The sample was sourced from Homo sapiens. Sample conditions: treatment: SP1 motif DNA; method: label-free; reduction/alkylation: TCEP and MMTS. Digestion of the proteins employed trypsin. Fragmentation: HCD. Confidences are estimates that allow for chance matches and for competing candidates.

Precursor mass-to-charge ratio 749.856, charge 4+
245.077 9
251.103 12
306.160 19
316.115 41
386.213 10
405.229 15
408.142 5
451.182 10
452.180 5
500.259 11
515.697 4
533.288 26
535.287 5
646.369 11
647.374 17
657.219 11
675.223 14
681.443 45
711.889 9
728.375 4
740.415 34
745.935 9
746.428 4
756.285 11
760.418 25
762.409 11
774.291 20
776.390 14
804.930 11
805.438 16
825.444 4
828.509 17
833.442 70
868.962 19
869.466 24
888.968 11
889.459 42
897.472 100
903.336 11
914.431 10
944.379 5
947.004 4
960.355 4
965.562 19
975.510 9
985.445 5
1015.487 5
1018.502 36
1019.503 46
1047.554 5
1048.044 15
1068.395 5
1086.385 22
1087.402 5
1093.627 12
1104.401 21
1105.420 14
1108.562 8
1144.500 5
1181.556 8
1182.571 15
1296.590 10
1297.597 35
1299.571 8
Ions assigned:
* 245.08 = int. DE
* 316.12 = int. EGE
* 647.37 = y11^2+
* 657.22 = b8-H2O
* 675.22 = b8
* 681.44 = y6
* 711.89 = y12^2+
* 740.42 = y13^2+
* 756.29 = b9-H2O
* 774.29 = b9
* 804.93 = y14^2+
* 805.44 = y14^2+ 13C
* 828.51 = y7
* 833.44 = y15^2+
* 868.96 = y16^2+
* 869.47 = y16^2+ 13C
* 888.97 = y17-NH3^2+
* 897.47 = y17^2+
* 903.34 = b10
* 947.00 = y18^2+
* 960.36 = b11
* 965.56 = y8
* 975.51 = y19^2+
* 1047.55 = y21^2+
* 1086.39 = b13-H2O
* 1093.63 = y9
* 1104.40 = b13
First choice: SGGDGGDEVEGSGVGAGEGETVQHFPLARPK
P(correct): 99%
Lower-ranked matches: none in contention
Mods: none
Molecular formula: C125H194N38O48
Theoretical neutral mass: 2995.3908 Da
Protein match: Zinc finger and BTB domain-containing protein 10 (ZBTB10, Q96DT7)
Position in protein: 210-240
Protein's organism: Homo sapiens
Neutral mass: 2995.395 Da
Order not fixed by the main ion series: S1-E8, T21-V22, P26-K31